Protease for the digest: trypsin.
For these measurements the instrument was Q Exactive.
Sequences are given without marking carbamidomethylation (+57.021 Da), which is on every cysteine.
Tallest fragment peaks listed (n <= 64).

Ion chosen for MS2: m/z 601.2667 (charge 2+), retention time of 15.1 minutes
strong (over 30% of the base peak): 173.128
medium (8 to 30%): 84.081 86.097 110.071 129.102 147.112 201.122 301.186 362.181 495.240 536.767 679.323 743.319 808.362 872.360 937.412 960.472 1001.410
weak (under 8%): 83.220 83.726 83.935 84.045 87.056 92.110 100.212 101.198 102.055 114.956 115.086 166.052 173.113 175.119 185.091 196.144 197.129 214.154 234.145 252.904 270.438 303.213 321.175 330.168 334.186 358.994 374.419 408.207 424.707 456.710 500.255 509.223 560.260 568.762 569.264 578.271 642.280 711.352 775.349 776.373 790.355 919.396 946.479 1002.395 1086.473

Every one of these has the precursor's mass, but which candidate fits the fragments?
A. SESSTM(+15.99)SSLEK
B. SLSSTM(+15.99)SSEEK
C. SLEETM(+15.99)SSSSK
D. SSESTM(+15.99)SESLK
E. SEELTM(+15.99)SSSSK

Choose C, SLEETM(+15.99)SSSSK.

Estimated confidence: very strong
Peak labels: y1 +K (147.112); y2 +S (234.145); y3 +S (321.175); y4 +S (408.207); y5 +S (495.240); y6 +M(+15.99) (642.280); y7 +T (743.319); y8 +E (872.360); y9 +E (1001.410); b2 +SL (201.122); b3 +E (330.168); b5 +ET (560.260); y1-H2O (129.102); y7-CH4SO (679.323); y8-CH4SO (808.362); y9-CH4SO (937.412); a2 (173.128); precursor-CH4SO(2+) (569.264); immonium E-H2O (84.045); immonium K-NH3 (84.081); immonium L/I (86.097); immonium E (102.055)